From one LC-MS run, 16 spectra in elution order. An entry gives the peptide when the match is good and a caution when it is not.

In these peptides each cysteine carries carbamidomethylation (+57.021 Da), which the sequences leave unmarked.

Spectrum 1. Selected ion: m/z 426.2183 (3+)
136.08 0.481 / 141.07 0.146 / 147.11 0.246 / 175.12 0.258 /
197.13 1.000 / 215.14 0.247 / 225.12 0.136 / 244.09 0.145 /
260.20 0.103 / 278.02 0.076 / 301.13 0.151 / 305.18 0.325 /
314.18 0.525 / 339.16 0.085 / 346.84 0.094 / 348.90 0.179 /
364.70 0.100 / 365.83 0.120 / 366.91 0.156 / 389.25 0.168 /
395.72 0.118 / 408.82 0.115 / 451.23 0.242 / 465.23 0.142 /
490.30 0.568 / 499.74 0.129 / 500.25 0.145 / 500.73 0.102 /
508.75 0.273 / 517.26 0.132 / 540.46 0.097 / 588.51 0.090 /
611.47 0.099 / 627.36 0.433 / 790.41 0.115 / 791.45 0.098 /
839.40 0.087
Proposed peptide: unidentified

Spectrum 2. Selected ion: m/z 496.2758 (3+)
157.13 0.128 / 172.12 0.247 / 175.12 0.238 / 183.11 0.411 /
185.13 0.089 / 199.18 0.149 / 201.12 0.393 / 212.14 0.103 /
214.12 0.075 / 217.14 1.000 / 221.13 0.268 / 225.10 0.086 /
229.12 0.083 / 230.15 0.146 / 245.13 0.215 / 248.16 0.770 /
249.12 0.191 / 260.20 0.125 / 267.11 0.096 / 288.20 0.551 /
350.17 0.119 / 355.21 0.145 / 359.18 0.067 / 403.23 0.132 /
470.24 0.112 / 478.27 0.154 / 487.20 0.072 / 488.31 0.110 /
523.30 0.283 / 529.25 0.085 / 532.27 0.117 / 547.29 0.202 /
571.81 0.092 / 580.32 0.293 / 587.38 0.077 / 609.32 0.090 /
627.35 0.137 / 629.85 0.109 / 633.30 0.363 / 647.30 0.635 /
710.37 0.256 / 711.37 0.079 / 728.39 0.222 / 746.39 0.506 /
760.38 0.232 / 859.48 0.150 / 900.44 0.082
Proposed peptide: EVVNSENKVEVIK
Posterior probability: 0.80
Assigned peaks:
157.13 0.128 ? / 172.12 0.247 ? / 175.12 0.238 ? / 183.11 0.411 ? /
185.13 0.089 ? / 199.18 0.149 ? / 201.12 0.393 a2 / 212.14 0.103 ? /
214.12 0.075 ? / 217.14 1.000 ? / 221.13 0.268 ? / 225.10 0.086 ? /
229.12 0.083 b2 / 230.15 0.146 ? / 245.13 0.215 ? / 248.16 0.770 ? /
249.12 0.191 ? / 260.20 0.125 y2 / 267.11 0.096 ? / 288.20 0.551 ? /
350.17 0.119 ? / 355.21 0.145 ? / 359.18 0.067 ? / 403.23 0.132 ? /
470.24 0.112 ? / 478.27 0.154 ? / 487.20 0.072 ? / 488.31 0.110 y4 /
523.30 0.283 y9^2 / 529.25 0.085 ? / 532.27 0.117 ? / 547.29 0.202 ? /
571.81 0.092 y10-17^2 / 580.32 0.293 y10^2 / 587.38 0.077 y5 / 609.32 0.090 ? /
627.35 0.137 ? / 629.85 0.109 y11^2 / 633.30 0.363 ? / 647.30 0.635 ? /
710.37 0.256 ? / 711.37 0.079 ? / 728.39 0.222 ? / 746.39 0.506 ? /
760.38 0.232 ? / 859.48 0.150 ? / 900.44 0.082 b8

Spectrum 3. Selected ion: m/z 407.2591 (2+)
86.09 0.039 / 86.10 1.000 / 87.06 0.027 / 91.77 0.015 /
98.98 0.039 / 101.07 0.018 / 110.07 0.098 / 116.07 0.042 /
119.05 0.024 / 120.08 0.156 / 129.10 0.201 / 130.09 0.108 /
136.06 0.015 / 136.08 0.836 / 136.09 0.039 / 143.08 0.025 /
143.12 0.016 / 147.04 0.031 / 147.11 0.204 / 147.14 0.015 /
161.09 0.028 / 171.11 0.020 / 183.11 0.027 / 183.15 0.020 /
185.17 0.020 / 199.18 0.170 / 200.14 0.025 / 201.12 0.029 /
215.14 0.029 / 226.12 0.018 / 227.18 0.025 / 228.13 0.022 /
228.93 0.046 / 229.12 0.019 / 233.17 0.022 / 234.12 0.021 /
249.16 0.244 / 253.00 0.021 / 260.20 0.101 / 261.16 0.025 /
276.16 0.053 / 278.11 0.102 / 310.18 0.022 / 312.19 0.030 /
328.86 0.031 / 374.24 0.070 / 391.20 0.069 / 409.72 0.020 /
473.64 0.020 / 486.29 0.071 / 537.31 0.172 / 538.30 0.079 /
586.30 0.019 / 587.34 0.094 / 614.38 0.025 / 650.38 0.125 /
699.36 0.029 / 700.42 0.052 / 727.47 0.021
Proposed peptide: IITPLEK
Posterior probability: 0.65
Not ruled out: LITPLEK (0.05)
The sequence fits with Ile and with Leu.
Assigned peaks, assuming the first:
86.09 0.039 ? / 86.10 1.000 imm. L/I / 87.06 0.027 ? / 91.77 0.015 ? /
98.98 0.039 ? / 101.07 0.018 ? / 110.07 0.098 ? / 116.07 0.042 ? /
119.05 0.024 ? / 120.08 0.156 ? / 129.10 0.201 y1-18 / 130.09 0.108 y1-17 /
136.06 0.015 ? / 136.08 0.836 ? / 136.09 0.039 ? / 143.08 0.025 ? /
143.12 0.016 ? / 147.04 0.031 ? / 147.11 0.204 y1 / 147.14 0.015 ? /
161.09 0.028 ? / 171.11 0.020 ? / 183.11 0.027 ? / 183.15 0.020 ? /
185.17 0.020 ? / 199.18 0.170 a2 / 200.14 0.025 ? / 201.12 0.029 ? /
215.14 0.029 ? / 226.12 0.018 ? / 227.18 0.025 b2 / 228.13 0.022 ? /
228.93 0.046 ? / 229.12 0.019 ? / 233.17 0.022 ? / 234.12 0.021 ? /
249.16 0.244 ? / 253.00 0.021 ? / 260.20 0.101 ? / 261.16 0.025 ? /
276.16 0.053 y2 / 278.11 0.102 ? / 310.18 0.022 ? / 312.19 0.030 internal ITP /
328.86 0.031 ? / 374.24 0.070 ? / 391.20 0.069 ? / 409.72 0.020 ? /
473.64 0.020 ? / 486.29 0.071 y4 / 537.31 0.172 ? / 538.30 0.079 ? /
586.30 0.019 ? / 587.34 0.094 y5 / 614.38 0.025 ? / 650.38 0.125 ? /
699.36 0.029 ? / 700.42 0.052 y6 / 727.47 0.021 ?

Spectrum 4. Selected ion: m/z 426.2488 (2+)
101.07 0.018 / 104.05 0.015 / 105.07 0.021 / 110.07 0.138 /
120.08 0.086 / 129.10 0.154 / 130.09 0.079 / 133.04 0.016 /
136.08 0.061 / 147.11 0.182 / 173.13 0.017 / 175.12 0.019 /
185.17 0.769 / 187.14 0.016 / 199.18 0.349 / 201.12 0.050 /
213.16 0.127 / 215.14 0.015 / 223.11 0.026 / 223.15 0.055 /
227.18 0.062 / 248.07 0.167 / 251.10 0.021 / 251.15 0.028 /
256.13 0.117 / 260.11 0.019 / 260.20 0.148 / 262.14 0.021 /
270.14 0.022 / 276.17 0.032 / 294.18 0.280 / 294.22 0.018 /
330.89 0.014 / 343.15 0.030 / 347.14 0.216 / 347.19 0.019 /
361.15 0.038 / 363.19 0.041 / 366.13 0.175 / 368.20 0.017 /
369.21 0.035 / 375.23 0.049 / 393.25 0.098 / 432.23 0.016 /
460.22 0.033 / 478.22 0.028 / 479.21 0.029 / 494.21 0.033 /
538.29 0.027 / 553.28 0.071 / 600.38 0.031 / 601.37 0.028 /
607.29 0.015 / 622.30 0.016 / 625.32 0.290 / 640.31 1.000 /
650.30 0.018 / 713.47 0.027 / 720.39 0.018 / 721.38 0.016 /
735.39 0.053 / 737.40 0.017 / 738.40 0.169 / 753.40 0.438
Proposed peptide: ILSYDLK
Posterior probability: 0.95
PTMs: none; Error: +3.6 ppm; Intensity explained: 29%; Backbone bonds with an ion: 6 of 6
Assigned peaks:
101.07 0.018 ? / 104.05 0.015 ? / 105.07 0.021 ? / 110.07 0.138 ? /
120.08 0.086 ? / 129.10 0.154 y1-18 / 130.09 0.079 y1-17 / 133.04 0.016 ? /
136.08 0.061 imm. Y / 147.11 0.182 y1 / 173.13 0.017 ? / 175.12 0.019 ? /
185.17 0.769 ? / 187.14 0.016 ? / 199.18 0.349 a2 / 201.12 0.050 ? /
213.16 0.127 ? / 215.14 0.015 ? / 223.11 0.026 ? / 223.15 0.055 ? /
227.18 0.062 b2 / 248.07 0.167 ? / 251.10 0.021 ? / 251.15 0.028 ? /
256.13 0.117 ? / 260.11 0.019 ? / 260.20 0.148 y2 / 262.14 0.021 ? /
270.14 0.022 ? / 276.17 0.032 ? / 294.18 0.280 ? / 294.22 0.018 ? /
330.89 0.014 ? / 343.15 0.030 ? / 347.14 0.216 ? / 347.19 0.019 ? /
361.15 0.038 ? / 363.19 0.041 ? / 366.13 0.175 internal SYD / 368.20 0.017 ? /
369.21 0.035 ? / 375.23 0.049 y3 / 393.25 0.098 ? / 432.23 0.016 ? /
460.22 0.033 ? / 478.22 0.028 ? / 479.21 0.029 internal LSYD / 494.21 0.033 ? /
538.29 0.027 y4 / 553.28 0.071 ? / 600.38 0.031 ? / 601.37 0.028 ? /
607.29 0.015 ? / 622.30 0.016 ? / 625.32 0.290 y5 / 640.31 1.000 ? /
650.30 0.018 ? / 713.47 0.027 ? / 720.39 0.018 y6-18 / 721.38 0.016 y6-17 /
735.39 0.053 ? / 737.40 0.017 ? / 738.40 0.169 y6 / 753.40 0.438 ?

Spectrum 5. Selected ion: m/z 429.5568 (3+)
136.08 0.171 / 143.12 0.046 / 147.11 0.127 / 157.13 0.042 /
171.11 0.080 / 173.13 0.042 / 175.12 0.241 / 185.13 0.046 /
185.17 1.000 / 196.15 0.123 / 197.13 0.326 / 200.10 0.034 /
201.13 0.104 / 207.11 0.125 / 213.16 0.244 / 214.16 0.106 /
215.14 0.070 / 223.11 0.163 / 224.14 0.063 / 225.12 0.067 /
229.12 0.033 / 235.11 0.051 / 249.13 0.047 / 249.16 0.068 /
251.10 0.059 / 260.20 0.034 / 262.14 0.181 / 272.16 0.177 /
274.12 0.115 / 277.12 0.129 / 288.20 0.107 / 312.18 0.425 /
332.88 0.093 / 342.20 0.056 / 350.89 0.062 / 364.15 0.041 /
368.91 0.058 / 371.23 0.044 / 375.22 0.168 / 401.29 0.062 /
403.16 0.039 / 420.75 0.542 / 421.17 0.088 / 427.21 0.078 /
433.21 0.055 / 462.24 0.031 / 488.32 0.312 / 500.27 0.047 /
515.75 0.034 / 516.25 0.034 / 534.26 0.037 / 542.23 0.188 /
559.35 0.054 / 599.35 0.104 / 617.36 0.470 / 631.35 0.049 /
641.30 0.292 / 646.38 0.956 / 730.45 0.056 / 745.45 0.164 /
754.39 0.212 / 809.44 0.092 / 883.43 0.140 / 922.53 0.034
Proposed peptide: VTYNVTSFIDK
Posterior probability: 0.40
Assigned peaks:
136.08 0.171 imm. Y / 143.12 0.046 ? / 147.11 0.127 y1 / 157.13 0.042 ? /
171.11 0.080 ? / 173.13 0.042 a2 / 175.12 0.241 ? / 185.13 0.046 ? /
185.17 1.000 ? / 196.15 0.123 ? / 197.13 0.326 ? / 200.10 0.034 ? /
201.13 0.104 b2 / 207.11 0.125 ? / 213.16 0.244 ? / 214.16 0.106 ? /
215.14 0.070 ? / 223.11 0.163 ? / 224.14 0.063 ? / 225.12 0.067 ? /
229.12 0.033 ? / 235.11 0.051 ? / 249.13 0.047 ? / 249.16 0.068 ? /
251.10 0.059 ? / 260.20 0.034 ? / 262.14 0.181 y2 / 272.16 0.177 ? /
274.12 0.115 ? / 277.12 0.129 ? / 288.20 0.107 ? / 312.18 0.425 ? /
332.88 0.093 ? / 342.20 0.056 ? / 350.89 0.062 ? / 364.15 0.041 ? /
368.91 0.058 ? / 371.23 0.044 ? / 375.22 0.168 y3 / 401.29 0.062 ? /
403.16 0.039 ? / 420.75 0.542 ? / 421.17 0.088 ? / 427.21 0.078 ? /
433.21 0.055 ? / 462.24 0.031 y8^2 / 488.32 0.312 ? / 500.27 0.047 ? /
515.75 0.034 ? / 516.25 0.034 ? / 534.26 0.037 ? / 542.23 0.188 ? /
559.35 0.054 ? / 599.35 0.104 ? / 617.36 0.470 ? / 631.35 0.049 ? /
641.30 0.292 ? / 646.38 0.956 ? / 730.45 0.056 ? / 745.45 0.164 ? /
754.39 0.212 ? / 809.44 0.092 y7 / 883.43 0.140 ? / 922.53 0.034 ?

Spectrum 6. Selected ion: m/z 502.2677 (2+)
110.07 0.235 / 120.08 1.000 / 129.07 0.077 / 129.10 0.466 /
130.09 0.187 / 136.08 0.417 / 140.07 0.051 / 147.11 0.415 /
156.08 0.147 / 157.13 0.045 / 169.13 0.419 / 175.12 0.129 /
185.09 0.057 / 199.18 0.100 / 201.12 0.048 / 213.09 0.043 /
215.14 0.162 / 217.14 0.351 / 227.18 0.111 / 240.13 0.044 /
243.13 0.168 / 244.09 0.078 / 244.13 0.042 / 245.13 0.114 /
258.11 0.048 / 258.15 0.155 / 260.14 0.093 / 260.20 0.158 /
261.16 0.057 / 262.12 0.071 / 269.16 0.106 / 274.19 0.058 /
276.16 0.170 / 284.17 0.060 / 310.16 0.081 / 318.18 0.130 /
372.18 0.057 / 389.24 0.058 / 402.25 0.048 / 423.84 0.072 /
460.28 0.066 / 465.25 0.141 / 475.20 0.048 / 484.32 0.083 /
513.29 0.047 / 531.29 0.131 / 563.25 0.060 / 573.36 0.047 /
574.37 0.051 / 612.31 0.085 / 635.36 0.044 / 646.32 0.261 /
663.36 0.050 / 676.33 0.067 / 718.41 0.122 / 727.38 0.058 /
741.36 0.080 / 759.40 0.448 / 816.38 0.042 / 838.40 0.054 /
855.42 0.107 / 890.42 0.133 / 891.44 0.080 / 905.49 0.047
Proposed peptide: LMIDEINR
Posterior probability: 0.90
PTMs: none; Error: +4.0 ppm; Intensity explained: 18%; Backbone bonds with an ion: 5 of 7
Assigned peaks:
110.07 0.235 ? / 120.08 1.000 ? / 129.07 0.077 ? / 129.10 0.466 ? /
130.09 0.187 ? / 136.08 0.417 ? / 140.07 0.051 ? / 147.11 0.415 ? /
156.08 0.147 ? / 157.13 0.045 ? / 169.13 0.419 ? / 175.12 0.129 y1 /
185.09 0.057 ? / 199.18 0.100 ? / 201.12 0.048 ? / 213.09 0.043 ? /
215.14 0.162 ? / 217.14 0.351 a2 / 227.18 0.111 ? / 240.13 0.044 ? /
243.13 0.168 ? / 244.09 0.078 ? / 244.13 0.042 ? / 245.13 0.114 b2 /
258.11 0.048 ? / 258.15 0.155 ? / 260.14 0.093 ? / 260.20 0.158 ? /
261.16 0.057 ? / 262.12 0.071 ? / 269.16 0.106 ? / 274.19 0.058 ? /
276.16 0.170 ? / 284.17 0.060 ? / 310.16 0.081 ? / 318.18 0.130 ? /
372.18 0.057 ? / 389.24 0.058 ? / 402.25 0.048 y3 / 423.84 0.072 ? /
460.28 0.066 ? / 465.25 0.141 ? / 475.20 0.048 ? / 484.32 0.083 ? /
513.29 0.047 y4-18 / 531.29 0.131 y4 / 563.25 0.060 ? / 573.36 0.047 ? /
574.37 0.051 ? / 612.31 0.085 ? / 635.36 0.044 ? / 646.32 0.261 y5 /
663.36 0.050 ? / 676.33 0.067 ? / 718.41 0.122 ? / 727.38 0.058 ? /
741.36 0.080 ? / 759.40 0.448 y6 / 816.38 0.042 ? / 838.40 0.054 ? /
855.42 0.107 ? / 890.42 0.133 ? / 891.44 0.080 ? / 905.49 0.047 ?
Probably co-isolated: FNEFFGNK (2+, m/z 501.74): y1 = 147.11 | y2 = 261.16 | b2 = 262.12 | y3 = 318.18 | y4 = 465.25 | y5 = 612.31 | y6 = 741.36

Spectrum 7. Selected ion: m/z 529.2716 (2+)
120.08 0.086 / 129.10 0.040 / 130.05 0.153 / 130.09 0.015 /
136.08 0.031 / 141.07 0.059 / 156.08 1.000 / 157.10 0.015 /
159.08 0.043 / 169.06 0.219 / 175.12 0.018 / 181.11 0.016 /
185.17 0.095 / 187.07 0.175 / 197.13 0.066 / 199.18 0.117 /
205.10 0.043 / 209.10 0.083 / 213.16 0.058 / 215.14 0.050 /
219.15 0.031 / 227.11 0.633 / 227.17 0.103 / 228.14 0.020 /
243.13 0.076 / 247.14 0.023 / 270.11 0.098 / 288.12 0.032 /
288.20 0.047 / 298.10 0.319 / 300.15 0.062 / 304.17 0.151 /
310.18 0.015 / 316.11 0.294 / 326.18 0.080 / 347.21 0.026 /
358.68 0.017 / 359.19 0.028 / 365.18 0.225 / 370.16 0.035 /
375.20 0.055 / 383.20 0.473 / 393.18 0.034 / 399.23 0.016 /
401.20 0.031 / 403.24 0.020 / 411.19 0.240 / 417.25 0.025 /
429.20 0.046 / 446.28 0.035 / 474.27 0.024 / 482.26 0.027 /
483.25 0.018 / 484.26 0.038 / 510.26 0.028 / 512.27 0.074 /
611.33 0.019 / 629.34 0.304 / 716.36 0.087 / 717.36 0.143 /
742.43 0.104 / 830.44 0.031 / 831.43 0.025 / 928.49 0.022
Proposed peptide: unknown

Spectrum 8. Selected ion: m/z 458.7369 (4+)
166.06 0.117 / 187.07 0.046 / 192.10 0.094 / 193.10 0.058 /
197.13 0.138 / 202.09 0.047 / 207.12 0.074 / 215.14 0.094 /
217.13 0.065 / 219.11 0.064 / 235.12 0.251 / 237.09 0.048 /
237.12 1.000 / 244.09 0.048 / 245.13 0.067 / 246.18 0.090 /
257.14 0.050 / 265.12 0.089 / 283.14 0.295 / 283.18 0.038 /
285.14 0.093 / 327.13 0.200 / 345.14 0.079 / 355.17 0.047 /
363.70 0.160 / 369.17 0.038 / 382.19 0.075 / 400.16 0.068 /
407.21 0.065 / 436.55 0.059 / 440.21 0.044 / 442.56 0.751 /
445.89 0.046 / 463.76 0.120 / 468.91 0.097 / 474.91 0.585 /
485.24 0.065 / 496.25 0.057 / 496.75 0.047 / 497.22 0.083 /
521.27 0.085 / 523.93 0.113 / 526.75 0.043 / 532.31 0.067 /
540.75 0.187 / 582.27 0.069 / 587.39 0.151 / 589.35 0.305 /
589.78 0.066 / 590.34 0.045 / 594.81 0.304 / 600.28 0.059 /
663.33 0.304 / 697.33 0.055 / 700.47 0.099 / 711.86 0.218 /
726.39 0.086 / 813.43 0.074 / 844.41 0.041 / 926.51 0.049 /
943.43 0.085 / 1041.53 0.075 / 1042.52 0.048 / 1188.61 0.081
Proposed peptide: unassigned

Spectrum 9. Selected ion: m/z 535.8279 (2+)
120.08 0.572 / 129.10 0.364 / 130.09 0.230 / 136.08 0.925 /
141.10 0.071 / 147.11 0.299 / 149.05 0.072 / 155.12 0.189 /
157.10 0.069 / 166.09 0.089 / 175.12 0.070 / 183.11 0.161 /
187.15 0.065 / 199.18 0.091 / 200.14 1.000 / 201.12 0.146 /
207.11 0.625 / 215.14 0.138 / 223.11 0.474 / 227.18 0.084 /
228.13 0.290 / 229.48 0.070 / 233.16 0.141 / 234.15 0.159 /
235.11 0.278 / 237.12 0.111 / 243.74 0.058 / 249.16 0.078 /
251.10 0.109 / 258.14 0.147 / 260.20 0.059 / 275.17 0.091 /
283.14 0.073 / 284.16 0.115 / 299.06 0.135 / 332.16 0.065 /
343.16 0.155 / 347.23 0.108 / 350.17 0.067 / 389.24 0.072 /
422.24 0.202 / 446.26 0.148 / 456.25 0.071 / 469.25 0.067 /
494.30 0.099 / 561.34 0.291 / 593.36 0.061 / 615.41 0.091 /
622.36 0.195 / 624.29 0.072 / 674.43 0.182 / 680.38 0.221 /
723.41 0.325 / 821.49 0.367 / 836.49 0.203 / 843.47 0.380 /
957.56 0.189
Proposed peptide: INDIILLEK
Posterior probability: 0.40
Not ruled out: INDLLIIEK (0.40)
The sequence fits with Ile and with Leu.
Assigned peaks, assuming the first:
120.08 0.572 ? / 129.10 0.364 y1-18 / 130.09 0.230 y1-17 / 136.08 0.925 ? /
141.10 0.071 ? / 147.11 0.299 y1 / 149.05 0.072 ? / 155.12 0.189 ? /
157.10 0.069 ? / 166.09 0.089 ? / 175.12 0.070 ? / 183.11 0.161 ? /
187.15 0.065 ? / 199.18 0.091 ? / 200.14 1.000 a2 / 201.12 0.146 ? /
207.11 0.625 ? / 215.14 0.138 ? / 223.11 0.474 ? / 227.18 0.084 ? /
228.13 0.290 b2 / 229.48 0.070 ? / 233.16 0.141 ? / 234.15 0.159 ? /
235.11 0.278 ? / 237.12 0.111 ? / 243.74 0.058 ? / 249.16 0.078 ? /
251.10 0.109 ? / 258.14 0.147 y2-18 / 260.20 0.059 ? / 275.17 0.091 ? /
283.14 0.073 ? / 284.16 0.115 ? / 299.06 0.135 ? / 332.16 0.065 ? /
343.16 0.155 b3 / 347.23 0.108 ? / 350.17 0.067 ? / 389.24 0.072 y3 /
422.24 0.202 ? / 446.26 0.148 ? / 456.25 0.071 b4 / 469.25 0.067 ? /
494.30 0.099 ? / 561.34 0.291 ? / 593.36 0.061 ? / 615.41 0.091 y5 /
622.36 0.195 ? / 624.29 0.072 ? / 674.43 0.182 ? / 680.38 0.221 ? /
723.41 0.325 ? / 821.49 0.367 ? / 836.49 0.203 ? / 843.47 0.380 ? /
957.56 0.189 y8

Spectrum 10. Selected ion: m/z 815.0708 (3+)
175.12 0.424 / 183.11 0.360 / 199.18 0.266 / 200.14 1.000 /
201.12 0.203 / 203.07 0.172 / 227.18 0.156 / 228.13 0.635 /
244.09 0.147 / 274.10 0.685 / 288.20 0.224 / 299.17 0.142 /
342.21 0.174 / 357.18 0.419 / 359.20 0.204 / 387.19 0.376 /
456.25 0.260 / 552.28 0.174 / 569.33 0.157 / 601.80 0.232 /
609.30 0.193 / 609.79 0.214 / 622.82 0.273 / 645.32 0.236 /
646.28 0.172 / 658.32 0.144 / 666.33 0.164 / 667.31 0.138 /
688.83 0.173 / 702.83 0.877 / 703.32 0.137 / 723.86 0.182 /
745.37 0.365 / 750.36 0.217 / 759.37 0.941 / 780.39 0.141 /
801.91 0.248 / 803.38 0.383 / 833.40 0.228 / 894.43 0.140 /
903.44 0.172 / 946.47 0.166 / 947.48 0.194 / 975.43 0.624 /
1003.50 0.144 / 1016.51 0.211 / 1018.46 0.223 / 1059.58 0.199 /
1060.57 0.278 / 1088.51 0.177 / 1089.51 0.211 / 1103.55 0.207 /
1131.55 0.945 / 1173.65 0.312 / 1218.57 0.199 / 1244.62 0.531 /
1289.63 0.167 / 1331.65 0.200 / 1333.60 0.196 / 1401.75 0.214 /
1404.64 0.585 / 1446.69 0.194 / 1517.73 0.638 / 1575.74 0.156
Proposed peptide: QVLGQMVIDEELLGDGHSYSPR
Posterior probability: 0.90
PTMs: none; Error: +2.3 ppm; Intensity explained: 20%; Backbone bonds with an ion: 7 of 21
Assigned peaks:
175.12 0.424 y1 / 183.11 0.360 ? / 199.18 0.266 ? / 200.14 1.000 a2 /
201.12 0.203 ? / 203.07 0.172 ? / 227.18 0.156 ? / 228.13 0.635 b2 /
244.09 0.147 ? / 274.10 0.685 ? / 288.20 0.224 ? / 299.17 0.142 ? /
342.21 0.174 ? / 357.18 0.419 ? / 359.20 0.204 y3 / 387.19 0.376 ? /
456.25 0.260 ? / 552.28 0.174 ? / 569.33 0.157 ? / 601.80 0.232 ? /
609.30 0.193 y5 / 609.79 0.214 ? / 622.82 0.273 ? / 645.32 0.236 ? /
646.28 0.172 ? / 658.32 0.144 ? / 666.33 0.164 ? / 667.31 0.138 ? /
688.83 0.173 ? / 702.83 0.877 ? / 703.32 0.137 ? / 723.86 0.182 ? /
745.37 0.365 ? / 750.36 0.217 ? / 759.37 0.941 ? / 780.39 0.141 ? /
801.91 0.248 ? / 803.38 0.383 y7 / 833.40 0.228 ? / 894.43 0.140 ? /
903.44 0.172 ? / 946.47 0.166 ? / 947.48 0.194 ? / 975.43 0.624 y9 /
1003.50 0.144 ? / 1016.51 0.211 ? / 1018.46 0.223 ? / 1059.58 0.199 ? /
1060.57 0.278 ? / 1088.51 0.177 y10 / 1089.51 0.211 y10 13C / 1103.55 0.207 ? /
1131.55 0.945 ? / 1173.65 0.312 ? / 1218.57 0.199 ? / 1244.62 0.531 ? /
1289.63 0.167 ? / 1331.65 0.200 ? / 1333.60 0.196 ? / 1401.75 0.214 ? /
1404.64 0.585 ? / 1446.69 0.194 ? / 1517.73 0.638 ? / 1575.74 0.156 ?

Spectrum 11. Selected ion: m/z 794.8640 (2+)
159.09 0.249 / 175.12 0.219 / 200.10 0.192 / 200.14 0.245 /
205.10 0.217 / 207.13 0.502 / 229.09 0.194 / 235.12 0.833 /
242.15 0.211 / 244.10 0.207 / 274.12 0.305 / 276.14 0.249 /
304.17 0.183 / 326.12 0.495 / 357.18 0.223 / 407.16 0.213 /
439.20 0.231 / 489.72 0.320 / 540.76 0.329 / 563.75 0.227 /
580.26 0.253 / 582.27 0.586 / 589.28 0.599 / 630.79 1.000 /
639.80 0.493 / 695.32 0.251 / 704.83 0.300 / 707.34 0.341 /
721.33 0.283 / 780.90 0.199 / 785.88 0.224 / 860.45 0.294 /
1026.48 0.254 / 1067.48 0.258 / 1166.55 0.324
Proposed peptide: no peptide assigned

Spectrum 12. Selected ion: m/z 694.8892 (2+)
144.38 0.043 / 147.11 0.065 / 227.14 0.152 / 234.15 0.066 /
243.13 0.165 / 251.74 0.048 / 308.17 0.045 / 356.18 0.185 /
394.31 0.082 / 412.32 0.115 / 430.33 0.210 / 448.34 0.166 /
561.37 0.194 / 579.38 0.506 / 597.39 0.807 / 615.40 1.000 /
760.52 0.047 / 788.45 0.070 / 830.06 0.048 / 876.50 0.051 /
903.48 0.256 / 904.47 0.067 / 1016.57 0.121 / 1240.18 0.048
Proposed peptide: unassigned

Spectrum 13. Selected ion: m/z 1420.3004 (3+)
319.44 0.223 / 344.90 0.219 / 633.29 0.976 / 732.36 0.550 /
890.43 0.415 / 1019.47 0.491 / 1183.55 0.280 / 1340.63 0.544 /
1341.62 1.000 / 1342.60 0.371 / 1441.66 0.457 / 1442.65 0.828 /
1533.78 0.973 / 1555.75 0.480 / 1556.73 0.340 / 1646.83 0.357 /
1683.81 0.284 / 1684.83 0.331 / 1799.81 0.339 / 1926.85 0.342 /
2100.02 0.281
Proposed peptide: unassigned

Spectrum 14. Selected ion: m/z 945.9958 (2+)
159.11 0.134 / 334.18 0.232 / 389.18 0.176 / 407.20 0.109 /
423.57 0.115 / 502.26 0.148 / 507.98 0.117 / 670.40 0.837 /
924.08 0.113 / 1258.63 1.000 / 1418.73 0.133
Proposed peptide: no confident match

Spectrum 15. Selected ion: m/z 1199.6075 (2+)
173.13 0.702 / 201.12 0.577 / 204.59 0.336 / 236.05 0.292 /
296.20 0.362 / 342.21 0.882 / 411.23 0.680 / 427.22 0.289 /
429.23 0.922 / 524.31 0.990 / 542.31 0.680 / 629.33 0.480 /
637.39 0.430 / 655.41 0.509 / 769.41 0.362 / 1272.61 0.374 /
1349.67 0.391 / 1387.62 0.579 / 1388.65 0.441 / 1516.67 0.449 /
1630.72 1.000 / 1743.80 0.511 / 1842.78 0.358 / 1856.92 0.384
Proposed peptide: SIIVELLKHEEKEADECVEK
Posterior probability: 0.45
Assigned peaks:
173.13 0.702 a2 / 201.12 0.577 b2 / 204.59 0.336 ? / 236.05 0.292 ? /
296.20 0.362 b3-18 / 342.21 0.882 ? / 411.23 0.680 ? / 427.22 0.289 ? /
429.23 0.922 ? / 524.31 0.990 b5-18 / 542.31 0.680 b5 / 629.33 0.480 ? /
637.39 0.430 b6-18 / 655.41 0.509 b6 / 769.41 0.362 ? / 1272.61 0.374 ? /
1349.67 0.391 ? / 1387.62 0.579 ? / 1388.65 0.441 ? / 1516.67 0.449 ? /
1630.72 1.000 y13 / 1743.80 0.511 y14 / 1842.78 0.358 ? / 1856.92 0.384 y15

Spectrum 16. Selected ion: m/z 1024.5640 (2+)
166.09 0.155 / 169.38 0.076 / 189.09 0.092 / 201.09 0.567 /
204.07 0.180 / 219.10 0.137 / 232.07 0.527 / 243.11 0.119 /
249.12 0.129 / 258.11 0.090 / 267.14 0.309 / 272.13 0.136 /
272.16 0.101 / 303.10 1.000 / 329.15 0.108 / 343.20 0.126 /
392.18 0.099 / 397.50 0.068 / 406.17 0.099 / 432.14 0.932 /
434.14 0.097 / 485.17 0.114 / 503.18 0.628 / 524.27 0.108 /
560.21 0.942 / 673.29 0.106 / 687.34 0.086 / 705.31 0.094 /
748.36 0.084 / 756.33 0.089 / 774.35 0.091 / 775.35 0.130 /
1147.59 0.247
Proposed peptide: not identified

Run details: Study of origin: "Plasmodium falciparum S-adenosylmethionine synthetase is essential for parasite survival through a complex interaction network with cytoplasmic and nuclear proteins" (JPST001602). Recorded for this sample: organism: Plasmodium falciparum; strain: NF54; extract: streptavidin pull-down of biotinylated proteins; method: nanoLC-MS/MS Orbitrap Exploris 480 DDA positive mode. Protein digestion was performed with trypsin. The technique used to fragment the peptides was HCD.